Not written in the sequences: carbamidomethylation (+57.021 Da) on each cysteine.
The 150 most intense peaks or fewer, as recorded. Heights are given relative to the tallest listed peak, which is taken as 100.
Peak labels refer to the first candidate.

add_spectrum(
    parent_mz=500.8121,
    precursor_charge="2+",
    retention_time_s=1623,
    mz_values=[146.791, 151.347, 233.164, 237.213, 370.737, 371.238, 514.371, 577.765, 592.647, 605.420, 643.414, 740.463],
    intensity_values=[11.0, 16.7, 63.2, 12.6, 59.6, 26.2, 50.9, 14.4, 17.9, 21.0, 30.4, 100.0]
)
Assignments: 233.164 a2, 370.737 y6++, 371.238 y6++ iso1, 514.371 y4, 643.414 y5, 740.463 y6
Candidate: LFPELRII, very likely
Modified residues: none | Formula: C49H81N11O11 | Error: -2.1 ppm | Share of listed intensity explained: 78% | Backbone bonds with an ion: 3 of 7 | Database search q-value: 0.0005 | From protein: Calsyntenin-1 (Clstn1, Q9EPL2) | Protein positions: 678-685 | Protein's organism: Mus musculus | Observed mass: 999.610 Da | Specificity: one end was not made by the enzyme | Order not fixed by the main ion series: L1-F2, L5-I8

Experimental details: Digested with chymotrypsin. Acquisition details: instrument Q Exactive, fragmentation HCD.